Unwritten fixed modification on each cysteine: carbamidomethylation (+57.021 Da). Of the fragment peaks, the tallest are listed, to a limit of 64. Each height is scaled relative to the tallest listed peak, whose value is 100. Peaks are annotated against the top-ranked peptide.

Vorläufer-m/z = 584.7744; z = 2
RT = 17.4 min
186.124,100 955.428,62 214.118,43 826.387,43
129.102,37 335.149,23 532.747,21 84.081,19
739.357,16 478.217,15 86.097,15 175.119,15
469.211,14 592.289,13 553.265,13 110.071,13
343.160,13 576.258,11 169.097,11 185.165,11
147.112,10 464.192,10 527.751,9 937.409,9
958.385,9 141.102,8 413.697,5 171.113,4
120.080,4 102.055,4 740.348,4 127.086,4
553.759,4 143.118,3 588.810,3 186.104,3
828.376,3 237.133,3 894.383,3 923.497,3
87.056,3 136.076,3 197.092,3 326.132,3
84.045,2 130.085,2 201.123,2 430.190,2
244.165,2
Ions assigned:
y1: 175.119
y2: 335.149
y3: 464.192
y4: 592.289
y5: 739.357
y6: 826.387
y6²⁺: 413.697
y7: 955.428
y7²⁺: 478.217
y8²⁺: 527.751
b2: 214.118
b3: 343.160
b4: 430.190
y7-H2O²⁺: 469.211
b2-NH3: 197.092
b3-NH3: 326.132
a1: 87.056
a2: 186.124
parent-NH3²⁺: 576.258
imm(E-H2O): 84.045
imm(K-NH3): 84.081
imm(E): 102.055
imm(F): 120.080
Leading candidate: NVESFKECR (confident)
Molecular formula: C48H77N15O17S
Calculated mass: 1167.5343 Da
Intensity explained: 68%
Backbone bonds with an ion: 8 of 8
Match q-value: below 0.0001
Protein match: 26S proteasome non-ATPase regulatory subunit 5 (100121384, A0A7M7G656)
Measured neutral mass: 1167.534 Da

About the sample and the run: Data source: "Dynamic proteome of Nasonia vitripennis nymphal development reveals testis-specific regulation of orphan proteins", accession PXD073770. Sample organism: Nasonia vitripennis. Digestion: trypsin. Instrument for these spectra: Q Exactive HF.